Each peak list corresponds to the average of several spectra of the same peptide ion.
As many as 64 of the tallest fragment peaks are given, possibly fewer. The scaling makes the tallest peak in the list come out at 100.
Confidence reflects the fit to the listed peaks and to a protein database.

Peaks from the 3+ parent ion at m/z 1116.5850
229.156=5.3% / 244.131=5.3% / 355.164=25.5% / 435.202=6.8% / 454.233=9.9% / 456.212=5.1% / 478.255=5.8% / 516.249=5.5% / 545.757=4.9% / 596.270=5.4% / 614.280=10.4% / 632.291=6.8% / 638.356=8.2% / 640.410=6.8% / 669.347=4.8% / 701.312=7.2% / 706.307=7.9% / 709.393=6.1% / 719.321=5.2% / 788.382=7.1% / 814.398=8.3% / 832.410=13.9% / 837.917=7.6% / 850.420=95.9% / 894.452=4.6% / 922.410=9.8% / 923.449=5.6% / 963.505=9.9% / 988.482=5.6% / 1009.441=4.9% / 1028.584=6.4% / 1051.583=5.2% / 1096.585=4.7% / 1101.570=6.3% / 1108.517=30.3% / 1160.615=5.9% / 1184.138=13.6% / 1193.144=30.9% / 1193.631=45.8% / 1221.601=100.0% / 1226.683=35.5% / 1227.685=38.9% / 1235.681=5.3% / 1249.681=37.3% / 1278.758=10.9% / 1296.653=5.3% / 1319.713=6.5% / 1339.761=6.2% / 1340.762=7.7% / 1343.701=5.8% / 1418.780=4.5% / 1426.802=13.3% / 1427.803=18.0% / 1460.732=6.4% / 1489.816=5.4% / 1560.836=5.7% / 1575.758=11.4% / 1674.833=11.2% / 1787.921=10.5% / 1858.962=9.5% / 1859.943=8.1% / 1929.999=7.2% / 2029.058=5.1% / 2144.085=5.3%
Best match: DRNEMYLSVIPAADVIAAVDKLLPSSTTGTSL
How sure: good, 90%
PTMs: none | Elemental formula: C146H243N37O50S | Calculated mass: 3346.7330 Da | Residues whose order the peaks leave open: D1-L7, P11-A13, K21-L22, P24-T27, T28-L32
Identified fragments: y5 (478.255); y9 (850.420); y10 (963.505); y13 (1319.713); y14 (1418.780); y15 (1489.816); b7 (922.410); b8 (1009.441); b9 (1108.517); b10 (1221.601); b13 (1460.732); b14 (1575.758); b14^2 (788.382); b15 (1674.833); b15^2 (837.917); b16 (1787.921); b16^2 (894.452); b17 (1858.962); b18 (1929.999); b19 (2029.058); b20 (2144.085); b22^2 (1193.144); b23^2 (1249.681); y9-H2O (832.410); b9-H2O^2 (545.757); b22-H2O^2 (1184.138); DK internal (244.131); PAAD internal (355.164); PAADV internal (454.233); b22^2 13C (1193.631); b17 13C (1859.943)

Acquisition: Source organism: Escherichia coli. Fragmentation used: HCD.